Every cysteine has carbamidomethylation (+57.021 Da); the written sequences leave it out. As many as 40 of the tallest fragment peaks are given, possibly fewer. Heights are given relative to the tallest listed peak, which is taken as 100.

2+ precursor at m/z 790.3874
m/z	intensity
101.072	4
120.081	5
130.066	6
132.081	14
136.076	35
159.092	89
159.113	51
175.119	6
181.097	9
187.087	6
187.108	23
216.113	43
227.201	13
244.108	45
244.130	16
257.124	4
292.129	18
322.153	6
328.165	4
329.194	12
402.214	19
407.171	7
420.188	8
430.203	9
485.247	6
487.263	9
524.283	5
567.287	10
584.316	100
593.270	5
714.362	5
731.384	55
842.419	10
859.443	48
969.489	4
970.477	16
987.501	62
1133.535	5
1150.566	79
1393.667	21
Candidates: {"SVGWYQQFPGTGPR": 0.99}
Monoisotopic mass: 1578.7579 Da; Mass error: +1.5 ppm; Share of listed intensity explained: 90%; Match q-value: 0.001; Neutral mass: 1578.760 Da; Peptide ends: one end was not made by the enzyme; Order not shown by the fragments: S1-V2, G10-T11, G12-P13
Matched peaks:
- 175.119: y1
- 329.194: y3
- 487.263: y5
- 584.316: y6
- 731.384: y7
- 859.443: y8
- 987.501: y9
- 1150.566: y10
- 1393.667: y12
- 187.108: b2
- 244.130: b3
- 593.270: b5
- 567.287: y6-NH3
- 714.362: y7-NH3
- 842.419: y8-NH3
- 969.489: y9-H2O
- 970.477: y9-NH3
- 485.247: y9-H2O++
- 1133.535: y10-NH3
- 159.113: a2
- 216.113: internal GW-CO
- 244.108: internal GW
- 257.124: internal QQ
- 292.129: internal YQ
- 407.171: internal GWY
- 420.188: internal YQQ
- 101.072: imm. Q
- 120.081: imm. F
- 136.076: imm. Y
- 159.092: imm. W

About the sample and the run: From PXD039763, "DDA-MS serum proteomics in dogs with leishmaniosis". Taxon: Canis lupus familiaris. Pooled serum digested with trypsin, optionally ProteoMiner-enriched or SCX-fractionated (100, 200, 400 mM NH4HCO3); iRT peptides added; nanoLC 120 min gradient, Q Exactive Plus DDA Top10. Experimental condition: material: serum; extract: SCX elution 100 mM NH4HCO3. The digest was prepared with trypsin.